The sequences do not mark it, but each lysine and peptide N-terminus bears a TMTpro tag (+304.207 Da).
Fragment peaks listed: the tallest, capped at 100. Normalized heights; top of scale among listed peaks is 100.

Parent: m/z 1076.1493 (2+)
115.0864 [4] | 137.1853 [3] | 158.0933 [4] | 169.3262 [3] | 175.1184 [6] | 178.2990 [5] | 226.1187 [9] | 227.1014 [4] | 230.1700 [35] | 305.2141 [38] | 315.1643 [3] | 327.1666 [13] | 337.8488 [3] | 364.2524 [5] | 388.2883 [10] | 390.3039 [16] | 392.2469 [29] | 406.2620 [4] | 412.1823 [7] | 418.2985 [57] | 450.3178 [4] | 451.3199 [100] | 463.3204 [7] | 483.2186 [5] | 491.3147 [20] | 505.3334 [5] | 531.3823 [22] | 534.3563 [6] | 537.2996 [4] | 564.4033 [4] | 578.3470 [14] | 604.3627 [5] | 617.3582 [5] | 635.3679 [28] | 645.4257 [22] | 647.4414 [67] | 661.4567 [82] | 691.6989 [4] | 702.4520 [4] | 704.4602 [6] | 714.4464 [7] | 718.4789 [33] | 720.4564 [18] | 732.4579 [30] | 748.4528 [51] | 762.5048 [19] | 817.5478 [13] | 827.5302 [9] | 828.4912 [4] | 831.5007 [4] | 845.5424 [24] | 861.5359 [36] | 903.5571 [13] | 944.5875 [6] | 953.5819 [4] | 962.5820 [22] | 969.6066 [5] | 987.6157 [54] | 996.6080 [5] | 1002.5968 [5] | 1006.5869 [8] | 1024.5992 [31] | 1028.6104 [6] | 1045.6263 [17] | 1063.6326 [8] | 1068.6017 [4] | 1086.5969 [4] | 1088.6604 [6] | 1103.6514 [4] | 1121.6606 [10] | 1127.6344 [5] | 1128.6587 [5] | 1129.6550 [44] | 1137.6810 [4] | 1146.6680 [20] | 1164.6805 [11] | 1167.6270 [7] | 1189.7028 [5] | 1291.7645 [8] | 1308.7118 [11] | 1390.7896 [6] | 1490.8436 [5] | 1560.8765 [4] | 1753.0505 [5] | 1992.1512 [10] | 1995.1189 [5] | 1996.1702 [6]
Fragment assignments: y1 +K at 451.3199, y2 +I at 564.4033, y3 +P at 661.4567, y4 +T at 762.5048, y6 +PQ at 987.6157, y7 +T at 1088.6604, y8 +T at 1189.7028, b1 +S at 392.2469, b2 +V at 491.3147, b3 +S at 578.3470, b4 +G at 635.3679, b5 +L at 748.4528, b6 +L at 861.5359, b7 +T at 962.5820, b8 +T at 1063.6326, b9 +T at 1164.6805, b12 +PQT at 1490.8436, y6-H2O at 969.6066, b4-H2O at 617.3582, b8-H2O at 1045.6263, b9-H2O at 1146.6680, a1 at 364.2524, a2 at 463.3204, a5 at 720.4564, internal PQ at 226.1187, internal TPQ at 327.1666, internal PQTPI at 537.2996, whole tag at 305.2141
What it could be:
1. SVSGLLTTTPQTPIK	0.99
Molecular formula: C84[13C]14H169N19[15N]4O29; Precursor mass error: +1.5 ppm; Intensity explained: 49%; Bonds covered: 13 of 14; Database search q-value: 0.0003; Protein match: Serine/threonine-protein kinase 17B (Stk17b, Q8BG48); Protein's organism: Mus musculus

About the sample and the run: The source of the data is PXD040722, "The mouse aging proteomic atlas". Sample: Mus musculus. Sample conditions: strain: C57BL/6J; genotype: wild type; mixed in run: ages 6, 15, 24 and 30 months. Protease: trypsin. Note that the instrument was Orbitrap Fusion Lumos.